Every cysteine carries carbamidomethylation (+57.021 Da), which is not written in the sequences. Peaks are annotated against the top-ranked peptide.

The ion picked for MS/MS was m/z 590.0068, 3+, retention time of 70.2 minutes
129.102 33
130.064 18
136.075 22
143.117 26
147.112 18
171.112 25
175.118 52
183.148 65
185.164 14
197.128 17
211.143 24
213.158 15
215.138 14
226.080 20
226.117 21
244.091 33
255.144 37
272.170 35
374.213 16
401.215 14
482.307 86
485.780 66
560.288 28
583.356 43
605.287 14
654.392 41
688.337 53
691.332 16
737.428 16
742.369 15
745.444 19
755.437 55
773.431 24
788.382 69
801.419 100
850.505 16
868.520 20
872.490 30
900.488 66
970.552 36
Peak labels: 175.118 -> y_1 | 272.170 -> y_2 | 482.307 -> y_4 | 583.356 -> y_5 | 654.392 -> y_6 | 755.437 -> y_7 | 868.520 -> y_8 | 688.337 -> b_6 | 801.419 -> b_7 | 401.215 -> b_7^2+ | 900.488 -> b_8 | 255.144 -> y_2-NH3 | 737.428 -> y_7-H2O | 850.505 -> y_8-H2O | 773.431 -> a_7 | 872.490 -> a_8 | 183.148 -> internal PI-CO | 185.164 -> internal VL-CO | 197.128 -> internal LT-H2O | 211.143 -> internal PI | 213.158 -> internal VL | 215.138 -> internal LT | 136.075 -> imm(Y)
Match: GYRPDVLVLTATPIPR [99%]
Molecular formula: C81H134N22O22 | Precursor mass error: -3.2 ppm | Share of listed intensity explained: 65% | Measured neutral mass: 1766.999 Da | Residues whose order the peaks leave open: G1-V6, P13-I14

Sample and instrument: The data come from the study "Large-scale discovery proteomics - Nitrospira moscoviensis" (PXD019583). Species sampled: Nitrospira moscoviensis. Recorded for this sample: run type: fraction series; strain: M-1; genome: NZ_CP011801.1; material: cells; medium: NOB mineral salts medium with nitrite; setting: membrane bioreactor, steady state; extract: soluble protein fraction, high pH reversed-phase fractionated; fraction: high pH fraction 6. Protease used: trypsin. Measured on Q Exactive.